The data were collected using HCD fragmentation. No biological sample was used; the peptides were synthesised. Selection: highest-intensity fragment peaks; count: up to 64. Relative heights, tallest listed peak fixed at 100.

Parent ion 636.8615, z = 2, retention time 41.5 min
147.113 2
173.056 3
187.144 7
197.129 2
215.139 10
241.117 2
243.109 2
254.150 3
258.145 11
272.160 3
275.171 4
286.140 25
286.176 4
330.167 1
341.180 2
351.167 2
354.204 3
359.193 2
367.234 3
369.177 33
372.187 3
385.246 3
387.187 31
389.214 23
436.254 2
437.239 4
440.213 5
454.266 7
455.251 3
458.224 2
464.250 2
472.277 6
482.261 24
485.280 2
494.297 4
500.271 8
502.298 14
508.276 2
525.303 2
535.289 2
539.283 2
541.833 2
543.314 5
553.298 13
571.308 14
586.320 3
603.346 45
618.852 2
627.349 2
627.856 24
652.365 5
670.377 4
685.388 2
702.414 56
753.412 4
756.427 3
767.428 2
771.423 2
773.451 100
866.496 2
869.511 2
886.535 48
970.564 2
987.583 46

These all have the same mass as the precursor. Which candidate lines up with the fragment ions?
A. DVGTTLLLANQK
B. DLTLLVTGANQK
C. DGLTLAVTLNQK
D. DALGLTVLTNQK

Candidate C, DGLTLAVTLNQK. For the b and y ions, the match counts are 3 for A, 6 for B, 17 for C and 7 for D.

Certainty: 0.99
Peaks accounted for:
147.11	y1
173.06	b2
187.14	LT-CO internal
197.13	LT-H2O internal
215.14	LT internal
243.11	NQ internal
254.15	GLT-H2O internal
258.15	a3
272.16	GLT internal
275.17	y2
286.14	b3
286.18	TLA internal
359.19	a4
369.18	b4-H2O
372.19	y3-NH3
385.25	GLTL internal
387.19	b4
389.21	y3
472.28	a5
482.26	b5-H2O
494.30	y9²⁺
500.27	b5
502.30	y4
541.83	y10-H2O²⁺
543.31	a6
553.30	b6-H2O
571.31	b6
586.32	y5-NH3
603.35	y5
627.86	parent-H2O²⁺
652.37	b7-H2O
670.38	b7
685.39	y6-NH3
702.41	y6
753.41	b8-H2O
756.43	y7-NH3
771.42	b8
773.45	y7
866.50	b9-H2O
869.51	y8-NH3
886.54	y8
970.56	y9-NH3
987.58	y9